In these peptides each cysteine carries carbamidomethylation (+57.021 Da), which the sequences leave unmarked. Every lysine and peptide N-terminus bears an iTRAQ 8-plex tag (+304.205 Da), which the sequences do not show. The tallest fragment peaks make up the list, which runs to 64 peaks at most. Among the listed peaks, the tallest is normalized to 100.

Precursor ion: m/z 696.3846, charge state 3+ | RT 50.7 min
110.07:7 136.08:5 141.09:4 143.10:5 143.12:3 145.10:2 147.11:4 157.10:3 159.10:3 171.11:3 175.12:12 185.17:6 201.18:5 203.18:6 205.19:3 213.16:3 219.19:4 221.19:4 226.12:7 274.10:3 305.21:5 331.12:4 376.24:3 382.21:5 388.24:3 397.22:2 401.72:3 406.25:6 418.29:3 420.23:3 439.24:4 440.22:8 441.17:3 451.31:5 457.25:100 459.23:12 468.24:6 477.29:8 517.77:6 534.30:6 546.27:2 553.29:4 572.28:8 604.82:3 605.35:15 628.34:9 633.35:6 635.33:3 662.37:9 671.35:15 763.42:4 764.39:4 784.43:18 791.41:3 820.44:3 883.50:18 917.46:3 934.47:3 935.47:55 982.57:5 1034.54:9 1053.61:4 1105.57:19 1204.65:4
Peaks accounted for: 175.12 -> y1 +R; 457.25 -> y4 +PQG; 572.28 -> y5 +D; 671.35 -> y6 +V; 784.43 -> y7 +I; 883.50 -> y8 +V; 982.57 -> y9 +V; 1053.61 -> y10 +A; 406.25 -> b1 +T; 477.29 -> b2 +A; 605.35 -> b4 +GA; 662.37 -> b5 +G; 763.42 -> b6 +T; 820.44 -> b7 +G; 935.47 -> b8 +D; 1034.54 -> b9 +V; 1105.57 -> b10 +A; 1204.65 -> b11 +V; 439.24 -> y4-H2O; 440.22 -> y4-NH3; 917.46 -> b8-H2O; 143.12 -> int(VA-CO); 171.11 -> int(VA); 185.17 -> int(VI-CO); 213.16 -> int(VI); 226.12 -> int(PQ); 274.10 -> int(TGD); 331.12 -> int(GTGD)
Proposed peptide: TAGAGTGDVAVVIVDPQGR
Confidence in the match: 99%
Other possibilities: -
Formula: C82[13C]7H151N26[15N]O30
Error: -0.3 ppm
Share of listed intensity explained: 69%
Bonds covered: 15 of 18
Observed mass: 2086.132 Da
Specificity: one end was not made by the enzyme
Order not shown by the fragments: G3-A4, P16-G18

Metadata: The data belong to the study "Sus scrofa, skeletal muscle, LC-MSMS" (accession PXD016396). Organism of origin: Sus scrofa domesticus. Recorded for this sample: run type: fraction series; strain: Duroc x Landrace x Large White crossbred; material: longissimus dorsi skeletal muscle; multiplexed diets: control (1.31% lysine), lysine deficiency (0.83% lysine), lysine rescue, pooled reference; fraction: 14. Proteins were digested with trypsin. Measured on Orbitrap Fusion (HCD).